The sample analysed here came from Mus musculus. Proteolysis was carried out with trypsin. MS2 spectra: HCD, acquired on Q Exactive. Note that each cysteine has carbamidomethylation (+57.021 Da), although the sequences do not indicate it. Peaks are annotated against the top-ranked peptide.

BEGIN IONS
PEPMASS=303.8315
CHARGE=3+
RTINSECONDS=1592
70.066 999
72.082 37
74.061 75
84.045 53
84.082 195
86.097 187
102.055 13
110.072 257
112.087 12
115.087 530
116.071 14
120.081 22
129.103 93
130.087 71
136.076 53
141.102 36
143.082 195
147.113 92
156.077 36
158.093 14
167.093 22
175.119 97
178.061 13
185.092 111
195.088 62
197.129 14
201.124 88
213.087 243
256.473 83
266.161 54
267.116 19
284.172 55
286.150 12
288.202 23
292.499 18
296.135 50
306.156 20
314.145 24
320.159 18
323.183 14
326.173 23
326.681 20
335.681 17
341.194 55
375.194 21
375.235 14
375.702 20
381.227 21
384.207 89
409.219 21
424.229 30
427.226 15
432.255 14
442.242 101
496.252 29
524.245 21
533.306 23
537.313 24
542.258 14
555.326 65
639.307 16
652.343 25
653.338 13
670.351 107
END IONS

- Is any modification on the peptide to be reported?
  No, none.

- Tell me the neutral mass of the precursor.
  Multiplying (m/z − 1.00728) by 3 gives a neutral mass of 908.473 Da.

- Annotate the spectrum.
  * 147.113 = y1 +K
* 74.061 = y1 2+
* 284.172 = y2 +H
* 341.194 = y3 +G
* 442.242 = y4 +T
* 555.326 = y5 +I
* 670.351 = y6 +D
* 335.681 = y6 2+
* 384.207 = y7 2+ +P
* 256.473 = y7 3+
* 143.082 = b2 +AA
* 129.103 = y1-H2O
* 130.087 = y1-NH3
* 266.161 = y2-H2O
* 323.183 = y3-H2O
* 424.229 = y4-H2O
* 537.313 = y5-H2O
* 652.343 = y6-H2O
* 115.087 = a2
* 167.093 = GH-CO internal
* 185.092 = PD-CO internal
* 195.088 = GH internal
* 213.087 = PD internal
* 296.135 = TGH internal
* 326.173 = PDI internal
* 409.219 = ITGH internal
* 70.066 = imm(P)
* 84.082 = imm(K-NH3)
* 86.097 = imm(L/I)
* 110.072 = imm(H)

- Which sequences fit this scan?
    AAPDITGHK, probability 0.99